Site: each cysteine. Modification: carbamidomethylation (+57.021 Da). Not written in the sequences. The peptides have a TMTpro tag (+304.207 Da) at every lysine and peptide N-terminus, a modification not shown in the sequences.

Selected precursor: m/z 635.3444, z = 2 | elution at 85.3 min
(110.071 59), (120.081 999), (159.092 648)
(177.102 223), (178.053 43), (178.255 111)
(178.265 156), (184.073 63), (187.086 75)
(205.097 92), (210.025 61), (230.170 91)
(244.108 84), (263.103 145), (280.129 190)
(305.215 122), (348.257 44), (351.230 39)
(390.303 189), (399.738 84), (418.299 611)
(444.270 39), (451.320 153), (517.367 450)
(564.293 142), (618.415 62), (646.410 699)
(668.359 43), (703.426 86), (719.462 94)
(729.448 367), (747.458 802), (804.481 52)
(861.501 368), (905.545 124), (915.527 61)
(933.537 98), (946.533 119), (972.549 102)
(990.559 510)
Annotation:
120.08 → F immonium
159.09 → W immonium
177.10 → int. GF-CO
205.10 → int. GF
244.11 → int. WG
263.10 → y2-NH3
280.13 → y2
305.22 → whole tag
390.30 → a1
418.30 → b1
517.37 → b2
618.42 → a3
646.41 → b3
719.46 → a4
729.45 → b4-H2O
747.46 → b4
905.55 → a5
915.53 → b5-H2O
933.54 → b5
972.55 → b6-H2O
990.56 → b6
Suggested sequence: IVETWGFN
How sure: very strong, 99%
Modifications: only the fixed ones | Precursor error: +1.3 ppm | Bonds covered: 6 of 7 | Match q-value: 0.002 | Neutral mass: 1268.674 Da | Residues the ladder does not order: F7-N8

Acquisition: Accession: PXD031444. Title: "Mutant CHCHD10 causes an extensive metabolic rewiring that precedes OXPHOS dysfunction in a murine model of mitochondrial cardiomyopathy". Taxon: Mus musculus. Recorded for this sample: material: heart. Proteins were cut into peptides with trypsin. For these measurements the instrument was Orbitrap Fusion Lumos and fragmentation was done by HCD.